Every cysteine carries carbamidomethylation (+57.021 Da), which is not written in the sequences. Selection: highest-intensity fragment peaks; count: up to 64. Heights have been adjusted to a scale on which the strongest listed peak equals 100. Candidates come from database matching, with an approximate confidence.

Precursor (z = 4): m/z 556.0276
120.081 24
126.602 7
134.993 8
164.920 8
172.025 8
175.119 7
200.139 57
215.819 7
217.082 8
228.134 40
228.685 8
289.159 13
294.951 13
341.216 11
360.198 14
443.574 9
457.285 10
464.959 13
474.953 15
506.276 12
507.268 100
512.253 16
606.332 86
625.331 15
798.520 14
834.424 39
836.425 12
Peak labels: F immonium = 120.081 | y1 = 175.119 | a2 = 200.139 | internal TD = 217.082 | b2 = 228.134 | y2 = 289.159 | b3 = 341.216 | y3 = 360.198 | y4 = 507.268 | y5 = 606.332 | y7 = 834.424
Candidate sequences:
1) NIITTELNSATDNPMVFANR | 90%
Modifications: none
Chemical formula: C94H153N27O33S
Share of listed intensity explained: 70%
Bonds covered: 8 of 19
Protein: Histidine ammonia-lyase (HAL, P42357)
Residues: 416-435
Species: Homo sapiens
Neutral mass: 2220.081 Da

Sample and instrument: This sample is of Homo sapiens origin. Digestion enzyme: trypsin. Fragmentation = HCD.